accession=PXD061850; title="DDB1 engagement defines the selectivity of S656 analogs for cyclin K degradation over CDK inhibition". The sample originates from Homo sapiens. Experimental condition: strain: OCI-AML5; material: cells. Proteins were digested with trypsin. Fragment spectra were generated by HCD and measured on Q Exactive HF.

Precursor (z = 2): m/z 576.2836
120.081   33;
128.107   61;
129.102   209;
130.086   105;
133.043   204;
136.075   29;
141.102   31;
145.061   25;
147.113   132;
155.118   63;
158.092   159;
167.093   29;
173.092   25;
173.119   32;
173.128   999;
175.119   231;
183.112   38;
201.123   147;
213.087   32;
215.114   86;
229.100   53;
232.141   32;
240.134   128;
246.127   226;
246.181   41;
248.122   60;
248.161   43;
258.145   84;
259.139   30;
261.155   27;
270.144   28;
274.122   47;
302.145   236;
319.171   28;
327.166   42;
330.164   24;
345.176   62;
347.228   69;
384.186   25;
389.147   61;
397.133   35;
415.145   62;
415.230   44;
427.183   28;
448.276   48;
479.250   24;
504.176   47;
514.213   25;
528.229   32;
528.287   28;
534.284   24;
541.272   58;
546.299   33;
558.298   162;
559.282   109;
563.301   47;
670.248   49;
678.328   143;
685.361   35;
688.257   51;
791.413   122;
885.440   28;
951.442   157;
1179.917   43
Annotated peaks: a2 (173.128); y1-H2O (129.102); imm(C(cam)) (133.043); y8 (951.442); b2 (201.123); y6 (678.328); y1 (147.113); y7 (791.413); y1-NH3 (130.086); y3 (347.228); int C(cam)LD (389.147); y4 (448.276); int C(cam)LDD (504.176); y5 (563.301); y2 (246.181); b2-H2O (183.112)
Leading candidate: TVC(cam)LDDTTVK
Probability: 99%
Modified residues: carbamidomethylation on C3; Molecular formula: C47H82N12O19S; Theoretical neutral mass: 1150.5540 Da; Share of listed intensity explained: 47%; Bonds covered: 8 of 9; Precursor neutral mass: 1150.553 Da; Order not fixed by the main ion series: T1-V2